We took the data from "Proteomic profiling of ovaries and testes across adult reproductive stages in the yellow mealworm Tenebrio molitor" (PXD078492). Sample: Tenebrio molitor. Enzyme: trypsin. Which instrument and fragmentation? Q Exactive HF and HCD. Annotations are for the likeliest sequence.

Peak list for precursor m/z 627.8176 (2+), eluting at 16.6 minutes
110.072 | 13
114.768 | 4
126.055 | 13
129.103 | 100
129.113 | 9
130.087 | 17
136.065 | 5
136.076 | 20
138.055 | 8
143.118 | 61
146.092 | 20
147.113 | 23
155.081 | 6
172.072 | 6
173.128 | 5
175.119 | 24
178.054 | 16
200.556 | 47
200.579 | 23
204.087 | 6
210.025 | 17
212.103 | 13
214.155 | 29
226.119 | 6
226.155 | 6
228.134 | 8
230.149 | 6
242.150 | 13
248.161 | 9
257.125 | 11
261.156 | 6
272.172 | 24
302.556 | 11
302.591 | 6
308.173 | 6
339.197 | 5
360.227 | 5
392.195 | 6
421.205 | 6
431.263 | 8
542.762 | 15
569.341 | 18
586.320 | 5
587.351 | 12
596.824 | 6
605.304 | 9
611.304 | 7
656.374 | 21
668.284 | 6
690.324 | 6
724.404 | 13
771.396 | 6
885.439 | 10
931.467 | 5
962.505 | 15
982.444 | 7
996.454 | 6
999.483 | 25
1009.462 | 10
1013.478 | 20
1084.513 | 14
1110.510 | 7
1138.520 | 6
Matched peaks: {"y1": 147.11, "y4": 360.23, "y5": 431.26, "y7": 587.35, "y8": 724.40, "y10": 1013.48, "y11": 1084.51, "y11^2": 542.76, "b2": 242.15, "b5": 668.28, "b10": 1009.46, "y1-H2O": 129.10, "y1-NH3": 130.09, "y10-NH3": 996.45, "a1": 143.12, "a2": 214.16, "GVA internal": 228.13, "imm. H": 110.07}
Candidate: [Carbamidomethyl]-LAC[Carbamidomethyl]EHGVAGGVK
Confidence in the match: probable, 85%
Modifications: carbamidomethylation on the N-terminus and carbamidomethylation on C3; Molecular formula: C52H87N17O17S; Mass error: +1.6 ppm; Matched intensity: 43%; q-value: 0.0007; Observed mass: 1253.621 Da